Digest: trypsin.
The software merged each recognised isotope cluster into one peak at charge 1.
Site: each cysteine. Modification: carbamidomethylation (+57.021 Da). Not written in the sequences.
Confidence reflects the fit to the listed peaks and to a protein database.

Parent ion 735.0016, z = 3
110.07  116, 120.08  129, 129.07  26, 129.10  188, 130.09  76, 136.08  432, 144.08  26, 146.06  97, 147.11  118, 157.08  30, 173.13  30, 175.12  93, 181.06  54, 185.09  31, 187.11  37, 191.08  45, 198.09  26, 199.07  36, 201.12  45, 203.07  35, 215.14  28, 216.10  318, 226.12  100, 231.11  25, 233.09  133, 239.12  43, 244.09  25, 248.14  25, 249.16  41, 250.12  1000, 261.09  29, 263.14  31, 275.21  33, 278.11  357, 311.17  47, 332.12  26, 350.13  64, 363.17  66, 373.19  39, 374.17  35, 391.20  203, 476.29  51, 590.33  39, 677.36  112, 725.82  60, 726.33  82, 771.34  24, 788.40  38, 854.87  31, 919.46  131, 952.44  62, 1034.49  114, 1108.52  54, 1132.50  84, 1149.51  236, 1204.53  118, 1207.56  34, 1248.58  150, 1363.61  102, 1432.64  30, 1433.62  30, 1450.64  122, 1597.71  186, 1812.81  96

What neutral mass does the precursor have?
In daltons, 2201.983, from (m/z − 1.00728) × 3.

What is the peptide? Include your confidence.
NYISQFSDVDDNQSNSNKK
Probability correct: 99%
Other candidates: none

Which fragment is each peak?
- y(1), 147.11
- y(2), 275.21
- y(4), 476.29
- y(5), 590.33
- y(6), 677.36
- y(8), 919.46
- y(9), 1034.49
- y(10), 1149.51
- y(11), 1248.58
- y(12), 1363.61
- y(13), 1450.64
- y(13)²⁺, 725.82
- y(14), 1597.71
- y(16), 1812.81
- b(2), 278.11
- b(3), 391.20
- y(1)-H2O, 129.10
- y(1)-NH3, 130.09
- y(10)-NH3, 1132.50
- y(13)-H2O, 1432.64
- y(13)-NH3, 1433.62
- y(15)-NH3²⁺, 854.87
- b(2)-NH3, 261.09
- b(3)-H2O, 373.19
- b(3)-NH3, 374.17
- a(2), 250.12
- internal-IS-CO, 173.13
- internal-SQ-H2O, 198.09
- internal-IS, 201.12
- internal-SD, 203.07
- internal-SQ, 216.10
- internal-FSD-H2O, 332.12
- internal-FSD, 350.13
- internal-SQF, 363.17
- F immonium, 120.08
- Y immonium, 136.08
- y(13)²⁺+i, 726.33

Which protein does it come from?
SFRICE_000503 (SFRICE_000503, A0A2H1W8V5, Spodoptera frugiperda), residues 484 to 502 (other genes whose proteins hold it: 1).